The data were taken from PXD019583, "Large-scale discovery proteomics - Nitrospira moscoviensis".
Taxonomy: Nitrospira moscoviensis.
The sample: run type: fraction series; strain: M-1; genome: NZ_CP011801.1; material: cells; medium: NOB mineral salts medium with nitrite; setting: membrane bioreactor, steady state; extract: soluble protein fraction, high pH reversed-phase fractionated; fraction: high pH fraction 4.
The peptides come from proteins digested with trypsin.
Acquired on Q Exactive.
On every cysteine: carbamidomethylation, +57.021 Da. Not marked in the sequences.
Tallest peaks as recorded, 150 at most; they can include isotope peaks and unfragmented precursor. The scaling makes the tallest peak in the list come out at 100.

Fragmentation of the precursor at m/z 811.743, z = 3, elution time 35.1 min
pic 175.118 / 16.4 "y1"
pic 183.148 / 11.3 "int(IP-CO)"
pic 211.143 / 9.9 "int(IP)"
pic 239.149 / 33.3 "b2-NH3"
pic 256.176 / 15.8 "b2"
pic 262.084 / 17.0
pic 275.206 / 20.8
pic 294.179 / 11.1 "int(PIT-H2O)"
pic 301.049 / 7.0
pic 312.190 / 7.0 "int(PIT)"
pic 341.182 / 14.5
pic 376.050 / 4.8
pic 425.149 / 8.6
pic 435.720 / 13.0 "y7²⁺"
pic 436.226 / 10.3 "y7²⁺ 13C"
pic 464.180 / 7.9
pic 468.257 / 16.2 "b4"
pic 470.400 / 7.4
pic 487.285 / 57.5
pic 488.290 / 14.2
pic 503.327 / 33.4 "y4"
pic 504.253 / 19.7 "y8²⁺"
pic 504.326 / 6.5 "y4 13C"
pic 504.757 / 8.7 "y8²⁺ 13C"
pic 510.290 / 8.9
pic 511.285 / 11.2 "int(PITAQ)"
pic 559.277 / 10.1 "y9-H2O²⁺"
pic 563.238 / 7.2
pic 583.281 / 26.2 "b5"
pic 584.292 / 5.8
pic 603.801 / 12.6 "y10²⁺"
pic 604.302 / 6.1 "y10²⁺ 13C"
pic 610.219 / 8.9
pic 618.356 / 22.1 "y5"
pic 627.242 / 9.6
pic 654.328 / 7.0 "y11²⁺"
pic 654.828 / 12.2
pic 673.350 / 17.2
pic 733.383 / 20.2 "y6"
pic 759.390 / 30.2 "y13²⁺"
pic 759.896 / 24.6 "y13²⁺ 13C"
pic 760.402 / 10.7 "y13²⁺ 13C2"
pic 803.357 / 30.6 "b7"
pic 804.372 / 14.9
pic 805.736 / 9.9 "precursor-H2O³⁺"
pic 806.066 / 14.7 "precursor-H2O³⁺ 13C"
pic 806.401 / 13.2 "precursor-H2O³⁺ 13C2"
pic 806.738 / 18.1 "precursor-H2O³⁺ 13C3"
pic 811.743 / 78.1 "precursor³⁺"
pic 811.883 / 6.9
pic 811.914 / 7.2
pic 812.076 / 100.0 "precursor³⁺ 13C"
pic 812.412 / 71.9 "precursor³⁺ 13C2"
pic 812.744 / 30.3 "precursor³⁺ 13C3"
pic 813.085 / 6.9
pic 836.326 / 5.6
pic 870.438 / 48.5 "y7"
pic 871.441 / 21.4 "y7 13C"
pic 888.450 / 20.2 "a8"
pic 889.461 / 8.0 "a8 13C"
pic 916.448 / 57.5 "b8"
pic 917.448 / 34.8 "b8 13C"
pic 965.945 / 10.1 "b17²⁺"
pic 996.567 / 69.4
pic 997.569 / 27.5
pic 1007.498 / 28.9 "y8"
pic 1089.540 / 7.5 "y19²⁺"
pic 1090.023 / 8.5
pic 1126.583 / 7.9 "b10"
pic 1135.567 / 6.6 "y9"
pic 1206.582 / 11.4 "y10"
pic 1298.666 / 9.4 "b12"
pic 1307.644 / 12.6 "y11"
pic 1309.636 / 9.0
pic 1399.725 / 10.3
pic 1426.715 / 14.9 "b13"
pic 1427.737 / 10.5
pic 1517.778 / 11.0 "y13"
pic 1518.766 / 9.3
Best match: VRPDDYGIPITAQHHDDKTVR
ID confidence: very high
Close rivals: none close
Elemental formula: C105H165N33O34
Share of listed intensity explained: 72%
Backbone bonds with an ion: 14 of 20
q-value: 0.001
From protein: Putative Nitrite oxidoreductase, alpha subunit (NITMOv2_4538, A0A0K2GJY5)
Organism: Nitrospira moscoviensis
Order taken from the database: V1-R2, P3-D4, Y6-G7, P9-I10, K18-V20